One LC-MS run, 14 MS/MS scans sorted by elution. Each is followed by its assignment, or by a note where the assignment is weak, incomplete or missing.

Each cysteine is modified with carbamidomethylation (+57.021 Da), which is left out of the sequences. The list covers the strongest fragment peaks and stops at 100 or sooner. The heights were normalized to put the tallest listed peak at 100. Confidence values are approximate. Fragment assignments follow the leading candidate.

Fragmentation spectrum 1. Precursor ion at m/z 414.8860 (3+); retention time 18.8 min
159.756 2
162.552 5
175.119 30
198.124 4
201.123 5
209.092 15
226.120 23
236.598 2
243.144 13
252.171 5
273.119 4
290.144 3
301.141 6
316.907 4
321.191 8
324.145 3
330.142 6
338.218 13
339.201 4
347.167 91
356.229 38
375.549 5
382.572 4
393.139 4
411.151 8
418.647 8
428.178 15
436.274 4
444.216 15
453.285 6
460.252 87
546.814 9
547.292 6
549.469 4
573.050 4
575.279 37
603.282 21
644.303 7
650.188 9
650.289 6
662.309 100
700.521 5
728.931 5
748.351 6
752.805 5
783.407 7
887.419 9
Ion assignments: y1 (175.119) | y2 (290.144) | y3 (347.167) | y4 (460.252) | y5 (575.279) | y6 (662.309) | y8 (887.419) | y8²⁺ (444.216) | b2 (243.144) | b3 (356.229) | b4 (453.285) | b7 (783.407) | y2-NH3 (273.119) | y3-NH3 (330.142) | y6-H2O (644.303) | b2-NH3 (226.120) | b3-H2O (338.218) | b3-NH3 (339.201) | internal PQSD (428.178)
Ranking:
1. NKLPQSDLGDR	almost certain, 99%

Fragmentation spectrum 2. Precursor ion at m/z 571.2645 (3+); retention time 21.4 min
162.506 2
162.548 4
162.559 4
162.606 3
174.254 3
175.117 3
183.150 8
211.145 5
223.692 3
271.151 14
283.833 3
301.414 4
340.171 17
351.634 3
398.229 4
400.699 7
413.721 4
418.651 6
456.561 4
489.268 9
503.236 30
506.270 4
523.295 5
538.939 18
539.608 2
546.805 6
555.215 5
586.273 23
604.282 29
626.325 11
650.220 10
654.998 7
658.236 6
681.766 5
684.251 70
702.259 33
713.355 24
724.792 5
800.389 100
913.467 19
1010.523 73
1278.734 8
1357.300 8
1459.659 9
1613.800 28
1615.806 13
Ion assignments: y4 (489.268) | y5 (626.325) | y6 (713.355) | y7 (800.389) | y7²⁺ (400.699) | y8 (913.467) | y9 (1010.523) | b2 (271.151) | b5 (702.259) | b5²⁺ (351.634) | b3-H3PO4 (340.171) | b4-H3PO4 (503.236) | b5-H3PO4 (604.282) | b5-H2O (684.251) | internal PL-CO (183.150) | internal PL (211.145)
Ranking:
1. RNS(ph)YTPLSSHDQVK	almost certain, 99%

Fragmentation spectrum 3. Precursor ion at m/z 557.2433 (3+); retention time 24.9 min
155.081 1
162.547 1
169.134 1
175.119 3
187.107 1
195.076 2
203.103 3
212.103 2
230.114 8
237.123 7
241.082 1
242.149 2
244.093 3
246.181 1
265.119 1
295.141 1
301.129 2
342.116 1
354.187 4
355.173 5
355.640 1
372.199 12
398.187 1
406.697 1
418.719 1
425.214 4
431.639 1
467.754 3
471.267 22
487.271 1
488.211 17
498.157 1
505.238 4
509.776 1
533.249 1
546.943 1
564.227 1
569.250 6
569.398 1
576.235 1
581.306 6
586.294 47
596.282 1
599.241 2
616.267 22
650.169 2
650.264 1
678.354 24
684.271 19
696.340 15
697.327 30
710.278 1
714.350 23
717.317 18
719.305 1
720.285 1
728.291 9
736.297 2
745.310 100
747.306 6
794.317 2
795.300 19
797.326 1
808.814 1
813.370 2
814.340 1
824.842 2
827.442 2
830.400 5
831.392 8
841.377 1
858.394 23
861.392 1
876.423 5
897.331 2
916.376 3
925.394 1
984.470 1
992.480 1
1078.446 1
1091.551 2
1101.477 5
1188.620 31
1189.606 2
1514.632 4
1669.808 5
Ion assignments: y1 (175.119) | y2 (342.116) | y4 (569.250) | y5 (684.271) | b4 (488.211) | b5 (616.267) | b6 (745.310) | b7 (858.394) | b9 (1101.477) | y3-H3PO4 (372.199) | y4-H3PO4 (471.267) | y5-H3PO4 (586.294) | y6-H3PO4 (714.350) | y6-H2O (794.317) | y6-NH3 (795.300) | y7-H3PO4 (827.442) | b3-H2O (355.173) | b5-NH3 (599.241) | b6-NH3 (728.291) | a6 (717.317) | a7 (830.400) | internal LQ (242.149) | internal DQ (244.093)
Ranking:
1. TRDDQELQDVQS(ph)R	almost certain, 99%

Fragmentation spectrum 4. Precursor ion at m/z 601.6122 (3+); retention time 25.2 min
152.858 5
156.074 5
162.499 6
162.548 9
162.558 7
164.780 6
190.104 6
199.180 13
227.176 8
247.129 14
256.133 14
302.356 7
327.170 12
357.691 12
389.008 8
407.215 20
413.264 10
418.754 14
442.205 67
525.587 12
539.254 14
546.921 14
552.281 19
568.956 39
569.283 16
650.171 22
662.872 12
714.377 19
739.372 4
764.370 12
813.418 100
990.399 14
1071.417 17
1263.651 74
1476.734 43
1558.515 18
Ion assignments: y7 (813.418) | y7²⁺ (407.215) | y11 (1263.651) | b8 (990.399) | b4-H3PO4 (442.205) | b5-H3PO4 (539.254) | b7-H3PO4 (764.370) | prec-H3PO4³⁺ (568.956)
Ranking:
1. RESS(ph)PPQQPHDVFAK	more likely than not, 75%
2. RES(ph)SPPQQPHDVFAK	less likely, 15%
Localization is not certain.

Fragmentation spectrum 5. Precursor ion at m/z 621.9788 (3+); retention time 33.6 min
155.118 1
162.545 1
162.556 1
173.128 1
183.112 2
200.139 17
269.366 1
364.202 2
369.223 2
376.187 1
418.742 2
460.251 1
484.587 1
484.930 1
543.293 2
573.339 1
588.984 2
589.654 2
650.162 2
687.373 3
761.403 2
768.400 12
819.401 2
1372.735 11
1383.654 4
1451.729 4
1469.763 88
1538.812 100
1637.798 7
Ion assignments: y3 (369.223) | y5 (543.293) | y7 (768.400) | y12 (1372.735) | y7-NH3²⁺ (376.187) | y14-H3PO4 (1538.812) | a2 (200.139)
Ranking:
1. NIPS(ph)PHRLTPQSSPPR	highly likely, 85%
2. NIPSPHRLT(ph)PQSSPPR	less likely, 5%
Localization is not certain.

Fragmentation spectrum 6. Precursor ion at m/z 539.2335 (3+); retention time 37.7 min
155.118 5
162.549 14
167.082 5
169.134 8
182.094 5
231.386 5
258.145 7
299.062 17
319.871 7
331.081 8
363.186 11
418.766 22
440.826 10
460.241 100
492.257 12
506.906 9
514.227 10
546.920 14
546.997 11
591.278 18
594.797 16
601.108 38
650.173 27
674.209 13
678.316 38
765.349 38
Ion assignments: y3 (363.186) | y3²⁺ (182.094) | y4 (460.241) | y5 (591.278) | y6 (678.316) | y7 (765.349) | y2-H2O (258.145)
Ranking:
1. KKT(ph)VS(ph)FSSMPSEK	more likely than not, 80%
2. KKTVS(ph)FS(ph)SMPSEK	less likely, 5%
Localization is not certain.

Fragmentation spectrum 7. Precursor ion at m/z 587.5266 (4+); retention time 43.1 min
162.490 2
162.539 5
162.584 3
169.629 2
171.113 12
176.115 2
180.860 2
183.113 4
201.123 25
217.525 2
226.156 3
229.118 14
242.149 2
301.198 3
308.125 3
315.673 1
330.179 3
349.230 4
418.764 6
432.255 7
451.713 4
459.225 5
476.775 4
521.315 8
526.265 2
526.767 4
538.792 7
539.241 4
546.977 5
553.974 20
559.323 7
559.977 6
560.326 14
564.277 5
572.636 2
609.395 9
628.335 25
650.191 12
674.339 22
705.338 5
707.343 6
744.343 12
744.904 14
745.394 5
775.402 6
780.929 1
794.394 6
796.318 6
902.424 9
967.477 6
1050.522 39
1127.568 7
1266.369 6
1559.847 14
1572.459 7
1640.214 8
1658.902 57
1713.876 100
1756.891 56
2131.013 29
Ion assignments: y3 (432.255) | y7 (902.424) | y7²⁺ (451.713) | y9 (1127.568) | y10²⁺ (628.335) | b2 (229.118) | y14-H3PO4 (1713.876) | y16-H3PO4²⁺ (967.477) | a2 (201.123) | internal SGY (308.125)
Ranking:
1. VESGYFS(ph)LEKPKPEEDKER	more likely than not, 70%
2. VESGY(ph)FSLEKPKPEEDKER	less likely, 10%
3. VES(ph)GYFSLEKPKPEEDKER	less likely, 10%
Localization is not certain.

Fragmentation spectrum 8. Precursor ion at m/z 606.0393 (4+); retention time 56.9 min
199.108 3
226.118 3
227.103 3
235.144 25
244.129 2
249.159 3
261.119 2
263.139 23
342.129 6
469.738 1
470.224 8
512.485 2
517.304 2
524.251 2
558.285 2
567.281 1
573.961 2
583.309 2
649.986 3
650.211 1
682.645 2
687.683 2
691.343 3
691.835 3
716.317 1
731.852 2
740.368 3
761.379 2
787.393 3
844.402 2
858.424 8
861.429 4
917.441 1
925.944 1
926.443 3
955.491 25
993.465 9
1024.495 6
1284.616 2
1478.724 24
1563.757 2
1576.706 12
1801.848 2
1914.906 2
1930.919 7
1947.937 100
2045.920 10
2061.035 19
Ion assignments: y2 (261.119) | y4 (517.304) | y6 (761.379) | y7 (858.424) | y8 (955.491) | y13 (1576.706) | y17 (2045.920) | y17³⁺ (682.645) | b2 (263.139) | y11-H3PO4 (1284.616) | y12-H3PO4²⁺ (691.343) | y13-H3PO4 (1478.724) | y15-H3PO4²⁺ (861.429) | y16-H3PO4²⁺ (925.944) | y17-H3PO4 (1947.937) | y18-H3PO4 (2061.035) | a2 (235.144) | internal PE-CO (199.108) | internal PE (227.103) | internal DK (244.129) | internal PED (342.129) | internal PEDK (470.224) | internal PEDKP (567.281)
Ranking:
1. VYLPEDKPPPYS(ph)PPEDKKNQ	almost certain, 99%

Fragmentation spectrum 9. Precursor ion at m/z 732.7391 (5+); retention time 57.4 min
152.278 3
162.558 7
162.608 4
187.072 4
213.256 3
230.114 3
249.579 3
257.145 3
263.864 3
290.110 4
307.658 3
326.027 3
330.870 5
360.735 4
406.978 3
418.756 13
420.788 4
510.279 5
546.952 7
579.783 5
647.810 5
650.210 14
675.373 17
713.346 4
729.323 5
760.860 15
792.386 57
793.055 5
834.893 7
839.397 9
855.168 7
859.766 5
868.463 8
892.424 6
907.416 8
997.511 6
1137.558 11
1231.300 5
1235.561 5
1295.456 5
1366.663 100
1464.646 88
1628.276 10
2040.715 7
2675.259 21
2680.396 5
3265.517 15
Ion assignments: y6 (792.386) | y7 (907.416) | y10²⁺ (647.810) | y12²⁺ (760.860) | y22 (2675.259) | y22³⁺ (892.424) | y27 (3265.517) | b3-H2O (290.110)
Ranking:
1. GSYSSQHTHPGPELRPLQS(ph)PEHHIDPIYEDR	about even, 50%

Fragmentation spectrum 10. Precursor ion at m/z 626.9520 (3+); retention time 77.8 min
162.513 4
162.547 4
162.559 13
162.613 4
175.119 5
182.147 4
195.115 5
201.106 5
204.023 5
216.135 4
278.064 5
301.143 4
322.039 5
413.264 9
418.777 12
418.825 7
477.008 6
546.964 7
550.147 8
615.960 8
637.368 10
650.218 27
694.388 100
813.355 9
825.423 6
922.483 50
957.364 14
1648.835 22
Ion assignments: y1 (175.119) | y5 (637.368) | y6 (694.388) | y7 (825.423) | y8 (922.483) | b2 (216.135) | b9 (957.364)
Ranking:
1. SKS(ph)QSSGTNPMGFITTR	less likely, 30%
2. SKSQS(ph)SGTNPMGFITTR	less likely, 25%
3. SKSQSS(ph)GTNPMGFITTR	less likely, 25%
4. SKSQSSGT(ph)NPMGFITTR	less likely, 5%
Localization is not certain.

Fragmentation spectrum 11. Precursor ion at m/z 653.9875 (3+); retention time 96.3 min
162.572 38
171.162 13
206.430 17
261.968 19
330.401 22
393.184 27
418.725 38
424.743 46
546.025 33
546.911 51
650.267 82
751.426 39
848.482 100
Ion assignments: y7 (751.426) | y8 (848.482) | y8²⁺ (424.743)
Ranking:
1. GKS(ph)LKEMEEPLSSFGIK	about even, 60%

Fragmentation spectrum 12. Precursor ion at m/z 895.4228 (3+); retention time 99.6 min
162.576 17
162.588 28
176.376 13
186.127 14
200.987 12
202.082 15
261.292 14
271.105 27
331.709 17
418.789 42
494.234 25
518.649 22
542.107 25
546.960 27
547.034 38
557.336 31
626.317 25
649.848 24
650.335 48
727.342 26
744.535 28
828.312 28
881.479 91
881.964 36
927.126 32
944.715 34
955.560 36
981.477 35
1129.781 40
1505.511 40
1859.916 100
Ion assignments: y5 (557.336) | y9 (955.560) | y17 (1859.916) | b2 (202.082) | y17-H3PO4²⁺ (881.479) | b3-H3PO4 (271.105) | b6-H3PO4 (626.317)
Ranking:
1. SNS(ph)LELTPSNTPQLS(ph)PVTTPANKK	about even, 50%
2. SNS(ph)LELTPSNT(ph)PQLSPVTTPANKK	less likely, 15%
3. SNSLELT(ph)PSNTPQLS(ph)PVTTPANKK	less likely, 5%
4. S(ph)NSLELTPSNTPQLS(ph)PVTTPANKK	less likely, 5%
Localization is not certain.

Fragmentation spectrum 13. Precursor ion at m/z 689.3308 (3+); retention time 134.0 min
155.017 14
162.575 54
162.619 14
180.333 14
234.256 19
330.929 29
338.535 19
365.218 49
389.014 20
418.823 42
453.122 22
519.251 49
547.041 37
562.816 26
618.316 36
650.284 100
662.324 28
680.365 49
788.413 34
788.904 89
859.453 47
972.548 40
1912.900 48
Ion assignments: y4 (519.251) | y5 (618.316) | y8 (859.453) | y9 (972.548) | y13²⁺ (680.365) | y15²⁺ (788.413)
Ranking:
1. (pyro)-QVS(ph)LTDDGSKLGALVQSER	more likely than not, 80%
2. (pyro)-QVSLT(ph)DDGSKLGALVQSER	less likely, 10%
Localization is not certain.

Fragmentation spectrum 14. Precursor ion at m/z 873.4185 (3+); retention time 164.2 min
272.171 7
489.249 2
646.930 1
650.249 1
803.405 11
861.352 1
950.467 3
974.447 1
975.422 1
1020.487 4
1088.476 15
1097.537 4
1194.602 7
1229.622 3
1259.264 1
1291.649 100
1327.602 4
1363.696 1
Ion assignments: y2 (272.171) | y7 (803.405) | y8 (950.467) | y9 (1097.537) | y10 (1194.602) | y11 (1291.649) | b8 (861.352) | b10 (1088.476) | b13 (1327.602) | b13-H3PO4 (1229.622) | internal PPFF (489.249)
Ranking:
1. LPS(ph)PQNSGLNPAAPPFFPSFAEPR	more likely than not, 70%
2. LPSPQNS(ph)GLNPAAPPFFPSFAEPR	less likely, 15%
Localization is not certain.

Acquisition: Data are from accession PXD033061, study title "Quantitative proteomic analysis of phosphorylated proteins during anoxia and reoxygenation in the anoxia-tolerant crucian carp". The origin of the sample is Carassius carassius. Sample conditions: material: brain; extract: phosphopeptides (TiO2 enrichment). Proteolysis: trypsin. Instrument for these spectra: Q Exactive.